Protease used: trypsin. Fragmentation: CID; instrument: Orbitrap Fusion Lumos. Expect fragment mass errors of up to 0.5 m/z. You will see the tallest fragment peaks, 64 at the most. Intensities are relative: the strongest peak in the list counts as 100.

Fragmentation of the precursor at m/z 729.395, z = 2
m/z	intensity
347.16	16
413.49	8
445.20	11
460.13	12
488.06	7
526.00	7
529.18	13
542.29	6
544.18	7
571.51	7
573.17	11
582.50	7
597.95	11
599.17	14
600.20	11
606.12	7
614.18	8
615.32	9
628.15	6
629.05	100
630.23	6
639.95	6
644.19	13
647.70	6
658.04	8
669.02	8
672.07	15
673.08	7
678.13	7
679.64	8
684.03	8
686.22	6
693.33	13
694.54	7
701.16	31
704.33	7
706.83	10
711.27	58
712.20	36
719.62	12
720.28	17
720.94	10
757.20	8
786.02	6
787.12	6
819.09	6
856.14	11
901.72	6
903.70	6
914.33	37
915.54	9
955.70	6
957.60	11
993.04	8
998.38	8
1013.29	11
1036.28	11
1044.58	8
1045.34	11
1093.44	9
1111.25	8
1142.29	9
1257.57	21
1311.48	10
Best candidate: SIDEVNVQIIAEK, very strong
Modifications: none
Chemical formula: C63H108N16O23
Calculated mass: 1456.7773 Da
Explained intensity: 42%
Observed mass: 1456.775 Da
Residues whose order the peaks leave open: S1-I2, A11-E12
Fragment assignments:
347.16 → y3
460.13 → y4
573.17 → y5
701.16 → y6
914.33 → y8
1013.29 → y9
1142.29 → y10
1257.57 → y11
629.05 → y11²⁺
445.20 → b4
544.18 → b5
658.04 → b6
757.20 → b7
998.38 → b9
1111.25 → b10
1311.48 → b12
526.00 → b5-H2O
1093.44 → b10-H2O
720.28 → prec-H2O²⁺